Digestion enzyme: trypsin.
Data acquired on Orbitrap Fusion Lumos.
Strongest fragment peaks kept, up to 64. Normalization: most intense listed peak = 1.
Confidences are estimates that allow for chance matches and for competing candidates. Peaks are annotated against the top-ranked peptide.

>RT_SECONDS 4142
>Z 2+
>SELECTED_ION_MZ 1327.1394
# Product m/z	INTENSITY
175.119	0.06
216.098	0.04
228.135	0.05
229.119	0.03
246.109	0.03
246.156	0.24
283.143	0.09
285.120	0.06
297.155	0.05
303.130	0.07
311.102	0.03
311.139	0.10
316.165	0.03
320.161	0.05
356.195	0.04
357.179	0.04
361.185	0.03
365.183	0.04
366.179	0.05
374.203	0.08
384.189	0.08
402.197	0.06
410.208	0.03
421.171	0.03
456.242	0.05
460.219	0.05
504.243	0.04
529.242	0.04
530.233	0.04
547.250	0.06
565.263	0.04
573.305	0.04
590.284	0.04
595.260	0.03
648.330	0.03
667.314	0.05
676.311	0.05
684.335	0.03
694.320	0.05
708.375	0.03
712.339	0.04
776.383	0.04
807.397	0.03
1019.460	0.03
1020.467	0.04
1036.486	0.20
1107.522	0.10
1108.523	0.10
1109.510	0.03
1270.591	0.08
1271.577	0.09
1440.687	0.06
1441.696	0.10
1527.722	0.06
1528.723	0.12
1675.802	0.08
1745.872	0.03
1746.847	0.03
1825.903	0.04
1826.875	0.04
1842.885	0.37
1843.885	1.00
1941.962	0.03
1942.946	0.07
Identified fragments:
- 175.119: y1 +R
- 246.156: y2 +A
- 361.185: y3 +D
- 590.284: y5 +QT
- 1036.486: y8 +PYW
- 1107.522: y9 +A
- 1440.687: y12 +GLY
- 1527.722: y13 +S
- 1842.885: y16 +PAF
- 1941.962: y17 +V
- 246.109: b3 +SSA
- 303.130: b4 +G
- 402.197: b5 +V
- 565.263: b6 +Y
- 712.339: b7 +F
- 1019.460: y8-17
- 285.120: b4-18
- 384.189: b5-18
- 547.250: b6-18
- 694.320: b7-18
- 374.203: a5
- 684.335: a7
- 216.098: internal SAG
- 228.135: internal AGV
- 283.143: internal YF-28
- 311.139: internal YF
- 316.165: internal PAF
- 320.161: internal GVY
- 410.208: internal VYF
- 460.219: internal PAFSG
- 573.305: internal PAFSGL
- 676.311: internal PYWQT
- 1020.467: y8-17+i
- 1108.523: y9+i
Likeliest peptide: SSAGVYFVPAFSGLYAPYWQTDAR, firm, 99%
PTMs: none; Calculated mass: 2652.2649 Da; Precursor mass error: -0.2 ppm; Matched intensity: 51%; Bond coverage: 14 of 23; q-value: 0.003; Precursor neutral mass: 2652.264 Da; Specificity: one end was not made by the enzyme; Residues whose order the peaks leave open: S1-A3, P9-F11, G13-Y15, P17-W19, Q20-T21